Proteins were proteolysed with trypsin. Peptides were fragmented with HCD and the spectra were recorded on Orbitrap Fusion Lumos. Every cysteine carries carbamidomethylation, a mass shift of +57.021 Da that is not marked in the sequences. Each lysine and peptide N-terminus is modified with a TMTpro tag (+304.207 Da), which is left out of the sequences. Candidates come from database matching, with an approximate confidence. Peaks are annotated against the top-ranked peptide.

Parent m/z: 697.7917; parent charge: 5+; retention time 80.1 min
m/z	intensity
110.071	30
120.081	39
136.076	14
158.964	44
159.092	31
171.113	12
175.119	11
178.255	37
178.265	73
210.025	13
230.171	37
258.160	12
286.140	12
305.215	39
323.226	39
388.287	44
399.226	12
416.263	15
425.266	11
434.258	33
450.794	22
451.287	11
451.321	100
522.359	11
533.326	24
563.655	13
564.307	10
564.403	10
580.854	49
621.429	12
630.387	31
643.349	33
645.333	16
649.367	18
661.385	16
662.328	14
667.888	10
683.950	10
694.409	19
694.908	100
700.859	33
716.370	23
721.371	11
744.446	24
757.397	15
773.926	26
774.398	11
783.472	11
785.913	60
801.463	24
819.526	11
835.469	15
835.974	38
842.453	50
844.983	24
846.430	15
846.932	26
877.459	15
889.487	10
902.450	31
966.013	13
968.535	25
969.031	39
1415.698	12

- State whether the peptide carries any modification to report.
  None to report.

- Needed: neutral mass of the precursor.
  Computed: 3483.922 Da. Method: (m/z − 1.00728) × 5.

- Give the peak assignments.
  y1 at 451.321 | y4++ at 425.266 | y6++ at 564.307 | y8++ at 643.349 | y9++ at 700.859 | y10++ at 757.397 | y11++ at 785.913 | y12++ at 842.453 | b2++ at 450.794 | b4++ at 580.854 | b5++ at 630.387 | b6++ at 694.908 | b7++ at 744.446 | b8++ at 801.463 | b9++ at 844.983 | b9-H2O++ at 835.974 | internal GID at 286.140 | internal LGID at 399.226 | imm. Y at 136.076 | tag ion at 305.215

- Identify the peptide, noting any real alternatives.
  KYPYVEVNSILGIDSAYDQNRK, 99%

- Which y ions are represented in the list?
  y1, y4, y6, y8, y9, y10, y11 and y12.

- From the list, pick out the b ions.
  b2, b4, b5, b6, b7, b8 and b9.

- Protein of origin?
  UDP-glucose:glycoprotein glucosyltransferase 1 (Uggt1, Q6P5E4), residues 596 to 617.